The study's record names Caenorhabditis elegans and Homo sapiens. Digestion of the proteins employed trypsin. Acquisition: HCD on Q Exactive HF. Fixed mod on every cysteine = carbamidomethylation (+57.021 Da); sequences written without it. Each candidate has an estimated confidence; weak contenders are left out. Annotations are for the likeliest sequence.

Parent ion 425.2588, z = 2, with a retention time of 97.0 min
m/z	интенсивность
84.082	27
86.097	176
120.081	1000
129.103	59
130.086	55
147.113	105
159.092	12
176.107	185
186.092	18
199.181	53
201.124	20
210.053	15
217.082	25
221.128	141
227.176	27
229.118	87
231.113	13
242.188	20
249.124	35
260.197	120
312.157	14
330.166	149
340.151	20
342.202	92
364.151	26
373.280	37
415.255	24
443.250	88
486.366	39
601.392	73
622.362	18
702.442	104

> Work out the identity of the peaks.
147.113: y1 +K | 260.197: y2 +I | 373.280: y3 +L | 486.366: y4 +L | 601.392: y5 +D | 702.442: y6 +T | 249.124: b2 +FT | 364.151: b3 +D | 129.103: y1-H2O | 130.086: y1-NH3 | 242.188: y2-H2O | 231.113: b2-H2O | 221.128: a2 | 199.181: int(LL-CO) | 201.124: int(DL-CO) | 217.082: int(TD) | 227.176: int(LL) | 229.118: int(DL) | 312.157: int(TDL-H2O) | 330.166: int(TDL) | 342.202: int(DLL) | 443.250: int(TDLL) | 84.082: imm K-NH3 | 86.097: imm L/I | 120.081: imm F

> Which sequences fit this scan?
FTDLLIK
Est. probability: 0.99
Runners-up: none